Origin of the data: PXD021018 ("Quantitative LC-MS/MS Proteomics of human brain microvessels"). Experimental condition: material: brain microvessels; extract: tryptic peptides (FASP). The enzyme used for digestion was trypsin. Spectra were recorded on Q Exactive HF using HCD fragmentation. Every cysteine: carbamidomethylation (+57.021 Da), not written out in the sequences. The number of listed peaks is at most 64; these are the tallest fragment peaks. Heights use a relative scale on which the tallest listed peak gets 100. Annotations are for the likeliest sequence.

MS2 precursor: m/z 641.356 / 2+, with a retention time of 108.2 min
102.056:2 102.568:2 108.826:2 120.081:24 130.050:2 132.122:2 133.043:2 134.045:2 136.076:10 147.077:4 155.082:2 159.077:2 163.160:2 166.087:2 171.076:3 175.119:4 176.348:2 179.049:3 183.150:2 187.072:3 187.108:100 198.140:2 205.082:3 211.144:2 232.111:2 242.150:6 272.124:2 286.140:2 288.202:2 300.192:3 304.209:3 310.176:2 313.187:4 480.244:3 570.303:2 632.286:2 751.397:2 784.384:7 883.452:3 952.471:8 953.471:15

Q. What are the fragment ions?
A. 102.056 imm. E; 159.077 internal-EG-CO; 183.150 internal-LP-CO; 187.072 internal-EG; 187.108 y(2)+; 211.144 internal-LP; 242.150 b(2)+; 286.140 internal-VEG; 300.192 y(3)+; 313.187 b(3)+; 784.384 b(8)+; 883.452 b(9)+

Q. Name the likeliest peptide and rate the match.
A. LQAVEGGEVVLPA
How sure: 99%

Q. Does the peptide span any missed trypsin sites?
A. Missed cleavages: none.